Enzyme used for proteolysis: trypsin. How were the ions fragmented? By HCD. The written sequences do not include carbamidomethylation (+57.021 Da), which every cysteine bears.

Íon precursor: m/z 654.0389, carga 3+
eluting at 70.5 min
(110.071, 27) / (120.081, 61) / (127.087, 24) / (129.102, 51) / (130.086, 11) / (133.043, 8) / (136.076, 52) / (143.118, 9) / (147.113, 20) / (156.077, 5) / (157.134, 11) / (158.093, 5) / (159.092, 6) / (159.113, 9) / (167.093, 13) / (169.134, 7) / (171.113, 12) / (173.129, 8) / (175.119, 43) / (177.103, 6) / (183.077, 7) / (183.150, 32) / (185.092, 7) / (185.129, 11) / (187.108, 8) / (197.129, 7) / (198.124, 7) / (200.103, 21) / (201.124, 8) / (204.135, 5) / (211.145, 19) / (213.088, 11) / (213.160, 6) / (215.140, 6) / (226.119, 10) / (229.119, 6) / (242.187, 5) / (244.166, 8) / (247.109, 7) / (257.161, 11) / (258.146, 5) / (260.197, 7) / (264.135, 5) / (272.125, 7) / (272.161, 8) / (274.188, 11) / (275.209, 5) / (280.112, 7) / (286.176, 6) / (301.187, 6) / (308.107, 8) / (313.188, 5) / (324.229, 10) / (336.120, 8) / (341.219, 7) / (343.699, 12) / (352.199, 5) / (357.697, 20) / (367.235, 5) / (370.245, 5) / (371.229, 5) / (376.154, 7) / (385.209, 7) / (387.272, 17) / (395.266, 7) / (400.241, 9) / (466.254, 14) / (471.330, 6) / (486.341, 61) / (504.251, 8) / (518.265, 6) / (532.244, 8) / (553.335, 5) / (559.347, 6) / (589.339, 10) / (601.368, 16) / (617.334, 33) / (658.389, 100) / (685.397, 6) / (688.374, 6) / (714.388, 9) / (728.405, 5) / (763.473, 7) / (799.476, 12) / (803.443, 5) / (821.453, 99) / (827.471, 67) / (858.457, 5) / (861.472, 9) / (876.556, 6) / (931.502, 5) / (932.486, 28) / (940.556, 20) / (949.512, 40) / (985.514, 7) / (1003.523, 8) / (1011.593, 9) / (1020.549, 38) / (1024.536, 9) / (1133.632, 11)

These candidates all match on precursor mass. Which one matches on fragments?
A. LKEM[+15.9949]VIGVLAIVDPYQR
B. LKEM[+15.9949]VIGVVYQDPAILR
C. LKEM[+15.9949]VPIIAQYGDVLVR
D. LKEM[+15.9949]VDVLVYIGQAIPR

Option: C; peptide: LKEM[+15.9949]VPIIAQYGDVLVR. Matched b and y ions stand at 5 for A, 5 for B, 20 for C and 5 for D.

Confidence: 99%
Peak labels:
m/z 136.076: imm(Y)
m/z 157.134: IA-CO internal
m/z 158.093: y1-NH3
m/z 169.134: VP-CO internal
m/z 175.119: y1
m/z 183.150: PI-CO internal
m/z 185.129: IA internal
m/z 197.129: VP internal
m/z 200.103: AQ internal
m/z 211.145: PI internal
m/z 213.160: VL internal
m/z 242.187: b2
m/z 257.161: y2-NH3
m/z 258.146: KE internal
m/z 272.125: GDV internal
m/z 274.188: y2
m/z 301.187: y5^2+
m/z 313.188: IAQ internal
m/z 324.229: PII internal
m/z 336.120: YGD internal
m/z 357.697: b6^2+
m/z 370.245: y3-NH3
m/z 371.229: b3
m/z 376.154: EM[+15.9949]V internal
m/z 385.209: GDVL internal
m/z 387.272: y3
m/z 395.266: PIIA internal
m/z 466.254: y8-H2O^2+
m/z 486.341: y4
m/z 504.251: KEM[+15.9949]V internal
m/z 518.265: b4
m/z 553.335: b5-CH4SO
m/z 589.339: a5
m/z 601.368: y5
m/z 617.334: b5
m/z 658.389: y6
m/z 714.388: b6
m/z 763.473: b7-CH4SO
m/z 799.476: a7
m/z 803.443: y7-H2O
m/z 821.453: y7
m/z 827.471: b7
m/z 876.556: b8-CH4SO
m/z 931.502: y8-H2O
m/z 932.486: y8-NH3
m/z 940.556: b8
m/z 949.512: y8
m/z 1003.523: y9-NH3
m/z 1011.593: b9
m/z 1020.549: y9
m/z 1133.632: y10